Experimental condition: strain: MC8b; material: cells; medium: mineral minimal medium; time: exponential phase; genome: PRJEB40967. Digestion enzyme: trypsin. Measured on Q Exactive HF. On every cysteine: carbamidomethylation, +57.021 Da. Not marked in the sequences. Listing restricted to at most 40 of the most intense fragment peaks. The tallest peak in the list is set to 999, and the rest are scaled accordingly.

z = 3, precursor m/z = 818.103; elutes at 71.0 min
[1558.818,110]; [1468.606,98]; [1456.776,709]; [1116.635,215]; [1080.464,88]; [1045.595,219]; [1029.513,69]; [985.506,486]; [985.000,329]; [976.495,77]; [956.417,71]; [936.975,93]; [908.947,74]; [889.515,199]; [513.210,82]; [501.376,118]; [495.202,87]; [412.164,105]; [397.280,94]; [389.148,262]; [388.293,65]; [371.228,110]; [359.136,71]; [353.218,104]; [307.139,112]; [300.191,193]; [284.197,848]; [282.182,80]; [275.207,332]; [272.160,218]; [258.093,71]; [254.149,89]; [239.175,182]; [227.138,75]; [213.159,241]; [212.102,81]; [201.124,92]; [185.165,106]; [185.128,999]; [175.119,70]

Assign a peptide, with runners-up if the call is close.
AIVLSPGPCTPNEAGVCLDLIKK (99%)

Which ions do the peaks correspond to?
275.21 = y2 +KK, 388.29 = y3 +I, 501.38 = y4 +L, 889.52 = y7 +CLD, 1045.60 = y9 +GV, 1116.64 = y10 +A, 1456.78 = y13 +PNE, 985.00 = y18²⁺, 185.13 = b2 +AI, 284.20 = b3 +V, 397.28 = b4 +L, 300.19 = y5-NH3²⁺, 976.50 = y18-NH3²⁺, 185.17 = internal IV-CO, 201.12 = internal LS, 212.10 = internal PN, 213.16 = internal IV, 258.09 = internal PC, 359.14 = internal PCT, 389.15 = internal CLD, 412.16 = internal PGPC, 513.21 = internal PGPCT, 985.51 = y18²⁺ M+1

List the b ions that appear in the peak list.
b2, b3 and b4.

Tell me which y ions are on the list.
y2, y3, y4, y7, y9, y10, y13 and y18.

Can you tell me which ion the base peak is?
What appears at m/z 185.128 is b2, namely the first 2 residues (AI), charge 1+.

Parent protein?
Anthranilate synthase, component II (SAMN04488557_3913, A0A1I7NW47, Hyphomicrobium facile), residues 46 to 68; it is shared, with other genes numbering 1.